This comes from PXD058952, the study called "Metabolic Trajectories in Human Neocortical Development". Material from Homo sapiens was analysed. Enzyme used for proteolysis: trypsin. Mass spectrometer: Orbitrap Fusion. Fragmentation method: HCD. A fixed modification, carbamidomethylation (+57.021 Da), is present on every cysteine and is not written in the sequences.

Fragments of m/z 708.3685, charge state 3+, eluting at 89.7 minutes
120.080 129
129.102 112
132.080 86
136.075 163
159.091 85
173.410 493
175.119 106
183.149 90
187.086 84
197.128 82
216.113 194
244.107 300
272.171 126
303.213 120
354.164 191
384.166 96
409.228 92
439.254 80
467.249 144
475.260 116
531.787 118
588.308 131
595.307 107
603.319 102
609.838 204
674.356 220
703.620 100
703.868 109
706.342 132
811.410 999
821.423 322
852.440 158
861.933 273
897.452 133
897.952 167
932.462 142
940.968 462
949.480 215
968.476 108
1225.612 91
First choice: M[Oxidation]AESLRIPEGPIDQGPAIGR (confidence 0.60)
Precursor neutral mass: 2122.084 Da
Fragment assignments: 175.119 y1; 531.787 y11-H2O²⁺; 897.452 b8-NH3